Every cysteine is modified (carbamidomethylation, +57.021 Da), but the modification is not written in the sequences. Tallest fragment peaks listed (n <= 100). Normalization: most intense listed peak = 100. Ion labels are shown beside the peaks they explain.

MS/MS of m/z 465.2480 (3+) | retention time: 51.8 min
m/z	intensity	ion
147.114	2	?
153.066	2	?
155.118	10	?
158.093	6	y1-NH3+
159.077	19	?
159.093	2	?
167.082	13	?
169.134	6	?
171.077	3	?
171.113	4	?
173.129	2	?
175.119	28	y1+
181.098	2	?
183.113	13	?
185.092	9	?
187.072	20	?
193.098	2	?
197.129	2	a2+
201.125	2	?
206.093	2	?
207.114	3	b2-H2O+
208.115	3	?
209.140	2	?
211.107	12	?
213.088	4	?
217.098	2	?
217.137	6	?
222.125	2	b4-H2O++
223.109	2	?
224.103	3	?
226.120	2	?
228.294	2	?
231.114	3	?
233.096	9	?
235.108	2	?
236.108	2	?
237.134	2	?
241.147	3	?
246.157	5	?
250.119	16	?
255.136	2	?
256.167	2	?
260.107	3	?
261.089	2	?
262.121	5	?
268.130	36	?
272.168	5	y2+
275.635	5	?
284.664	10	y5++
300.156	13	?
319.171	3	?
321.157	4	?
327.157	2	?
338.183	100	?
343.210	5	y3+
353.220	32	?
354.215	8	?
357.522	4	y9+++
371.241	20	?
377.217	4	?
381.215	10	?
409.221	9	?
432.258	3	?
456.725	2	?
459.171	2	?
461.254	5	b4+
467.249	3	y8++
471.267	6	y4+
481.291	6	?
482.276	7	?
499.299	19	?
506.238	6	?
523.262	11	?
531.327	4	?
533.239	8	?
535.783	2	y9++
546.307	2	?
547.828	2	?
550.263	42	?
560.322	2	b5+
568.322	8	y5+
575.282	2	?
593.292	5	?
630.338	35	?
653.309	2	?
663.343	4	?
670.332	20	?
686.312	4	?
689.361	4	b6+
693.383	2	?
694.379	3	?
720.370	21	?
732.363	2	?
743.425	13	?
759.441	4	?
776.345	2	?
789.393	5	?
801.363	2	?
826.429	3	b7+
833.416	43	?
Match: [Gln->pyro-Glu]-QLVHVEHPQAPR
Match confidence: fairly confident, 90%
PTMs: cyclisation to pyroglutamate on the N-terminus
Calculated monoisotopic mass: 1392.7262 Da
Cleavages seen: 9 of 11
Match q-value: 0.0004
Observed mass: 1392.722 Da
Residues whose order the peaks leave open: Q1-V3

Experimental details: The sample is from Bombyx mori. Digestion of the proteins employed trypsin. Spectra from Orbitrap Exploris 480, fragmentation method HCD.